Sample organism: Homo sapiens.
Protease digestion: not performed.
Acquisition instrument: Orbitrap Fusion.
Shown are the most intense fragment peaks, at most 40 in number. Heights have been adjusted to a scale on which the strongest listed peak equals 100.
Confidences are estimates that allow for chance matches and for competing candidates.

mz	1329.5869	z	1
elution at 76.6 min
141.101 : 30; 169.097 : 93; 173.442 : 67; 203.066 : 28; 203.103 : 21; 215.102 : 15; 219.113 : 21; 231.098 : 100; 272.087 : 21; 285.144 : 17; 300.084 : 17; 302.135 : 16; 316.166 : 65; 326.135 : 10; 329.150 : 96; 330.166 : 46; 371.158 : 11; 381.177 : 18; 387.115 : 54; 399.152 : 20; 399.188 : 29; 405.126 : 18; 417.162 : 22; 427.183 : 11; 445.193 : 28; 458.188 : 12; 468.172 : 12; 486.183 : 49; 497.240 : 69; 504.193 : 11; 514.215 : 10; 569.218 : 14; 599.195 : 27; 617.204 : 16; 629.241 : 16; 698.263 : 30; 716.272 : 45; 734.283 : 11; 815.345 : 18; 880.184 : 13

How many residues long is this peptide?
Its length is 12 residues.

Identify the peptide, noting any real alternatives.
  TEVDSDSVPAFY (prob. 0.99)

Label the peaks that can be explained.
329.150 y2, 497.240 y4, 231.098 b2, 330.166 b3, 445.193 b4, 734.283 b7, 629.241 b6-H2O, 716.272 b7-H2O, 815.345 b8-H2O, 203.103 a2, 302.135 VDS internal, 316.166 PAF internal, 399.188 DSVP internal, 405.126 DSDS internal, 417.162 VDSD internal

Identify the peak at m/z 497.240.
m/z 497.240 is y4: the last 4 residues (PAFY), charge 1+.